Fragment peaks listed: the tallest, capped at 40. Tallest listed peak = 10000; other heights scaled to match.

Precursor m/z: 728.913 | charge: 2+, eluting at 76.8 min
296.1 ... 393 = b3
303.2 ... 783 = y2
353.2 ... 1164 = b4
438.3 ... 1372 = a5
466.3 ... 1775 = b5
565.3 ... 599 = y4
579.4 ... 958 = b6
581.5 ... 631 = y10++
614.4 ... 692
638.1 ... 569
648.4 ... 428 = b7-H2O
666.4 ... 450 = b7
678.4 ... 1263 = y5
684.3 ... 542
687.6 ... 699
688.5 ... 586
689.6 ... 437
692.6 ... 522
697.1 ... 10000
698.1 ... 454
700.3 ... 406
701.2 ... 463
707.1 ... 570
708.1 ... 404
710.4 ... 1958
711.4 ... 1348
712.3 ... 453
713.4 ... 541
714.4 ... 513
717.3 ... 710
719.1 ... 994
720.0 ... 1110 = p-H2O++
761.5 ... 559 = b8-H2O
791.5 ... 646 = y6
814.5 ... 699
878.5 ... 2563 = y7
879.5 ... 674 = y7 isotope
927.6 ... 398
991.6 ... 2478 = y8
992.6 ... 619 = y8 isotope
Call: (-17.03)-QALGILSILM(+15.99)DRK
Probability: 0.99
Competing matches: none
Modifications: cyclisation to pyroglutamate on the N-terminus and oxidation on M10 | Formula: C64H113N17O19S | Intensity explained: 44% | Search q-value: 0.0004 | Protein's organism: Clostridioides difficile | Neutral mass: 1455.811 Da | Residues whose order the peaks leave open: Q1-L3, M10-D11, R12-K13

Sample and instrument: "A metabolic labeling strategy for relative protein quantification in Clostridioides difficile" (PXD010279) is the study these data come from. The sample material stems from Clostridioides difficile 630. The sample: strain: 630Δerm; material: cells; extract: cytosolic protein fraction; medium: brain heart infusion (BHI) complex medium; time: early stationary phase; internal standard: 15N-labelled cells grown on 15N-CDCM. Digestion: trypsin. MS/MS on LTQ Orbitrap Velos, fragmentation by CID. Fragment m/z values are accurate only to about 0.5.